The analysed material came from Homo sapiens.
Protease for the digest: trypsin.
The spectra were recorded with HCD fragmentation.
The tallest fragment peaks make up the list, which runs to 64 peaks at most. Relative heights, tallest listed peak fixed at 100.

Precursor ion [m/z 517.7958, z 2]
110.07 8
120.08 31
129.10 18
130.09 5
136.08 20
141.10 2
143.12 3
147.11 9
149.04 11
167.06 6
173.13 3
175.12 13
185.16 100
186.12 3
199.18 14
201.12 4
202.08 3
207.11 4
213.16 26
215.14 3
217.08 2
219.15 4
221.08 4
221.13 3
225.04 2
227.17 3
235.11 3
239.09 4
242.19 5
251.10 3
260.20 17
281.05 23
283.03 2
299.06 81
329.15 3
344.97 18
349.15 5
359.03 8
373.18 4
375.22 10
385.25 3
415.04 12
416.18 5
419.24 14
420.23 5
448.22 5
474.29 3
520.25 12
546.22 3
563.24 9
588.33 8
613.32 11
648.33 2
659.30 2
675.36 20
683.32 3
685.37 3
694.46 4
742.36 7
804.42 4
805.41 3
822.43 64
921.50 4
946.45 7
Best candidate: LVFSNVN[Deamidated]LK [0.99]
Modifications: deamidation on N7
Chemical formula: C48H79N11O14
Calculated monoisotopic mass: 1033.5808 Da
Bonds covered: 8 of 8
Source protein: DNA damage-binding protein 1 (DDB1, Q16531)
Position in protein: 666-674
Precursor neutral mass: 1033.577 Da
Residues the ladder does not order: none
Peak identities: 147.11 y1; 260.20 y2; 375.22 y3; 474.29 y4; 588.33 y5; 675.36 y6; 822.43 y7; 921.50 y8; 213.16 b2; 129.10 y1-18; 130.09 y1-17; 242.19 y2-18; 804.42 y7-18; 185.16 a2; 202.08 internal SN; 207.11 internal FS-28; 235.11 internal FS; 329.15 internal NVN[Deamidated]; 349.15 internal FSN; 416.18 internal SNVN[Deamidated]; 448.22 internal VFSN; 120.08 Imm-F